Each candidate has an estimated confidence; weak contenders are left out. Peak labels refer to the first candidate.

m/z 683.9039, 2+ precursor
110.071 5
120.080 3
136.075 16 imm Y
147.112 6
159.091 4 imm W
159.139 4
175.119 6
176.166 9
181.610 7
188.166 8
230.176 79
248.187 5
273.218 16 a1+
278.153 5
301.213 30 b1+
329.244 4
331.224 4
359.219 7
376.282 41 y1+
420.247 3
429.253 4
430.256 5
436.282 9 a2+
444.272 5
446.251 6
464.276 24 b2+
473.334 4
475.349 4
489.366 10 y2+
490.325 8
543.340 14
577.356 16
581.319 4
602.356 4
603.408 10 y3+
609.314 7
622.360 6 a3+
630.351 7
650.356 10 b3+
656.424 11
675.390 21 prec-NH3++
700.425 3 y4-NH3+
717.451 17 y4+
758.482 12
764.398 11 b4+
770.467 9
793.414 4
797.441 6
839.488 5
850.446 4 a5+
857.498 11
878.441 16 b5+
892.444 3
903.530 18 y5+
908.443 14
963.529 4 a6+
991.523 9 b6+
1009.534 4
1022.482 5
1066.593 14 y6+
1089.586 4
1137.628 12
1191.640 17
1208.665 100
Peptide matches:
1) [TMT6plex]-AYWNNLK[TMT6plex]	firm, 99%
Calculated mass: 1365.7811 Da | Explained intensity: 39% | Bonds covered: 6 of 6 | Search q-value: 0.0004 | Protein: Glucans biosynthesis protein G (mdoG, P67556) | Location: 69-75 | Protein's organism: Escherichia coli | Measured neutral mass: 1365.793 Da | Order taken from the database: none

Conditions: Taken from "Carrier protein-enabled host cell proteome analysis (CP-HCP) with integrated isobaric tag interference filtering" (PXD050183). The biological material was derived from Escherichia coli. Recorded for this sample: strain: DH5-alpha; material: cell lysate digest; medium: LB broth. The protease used was trypsin. Mass spectrometer: Orbitrap Fusion. Fragmentation method: HCD.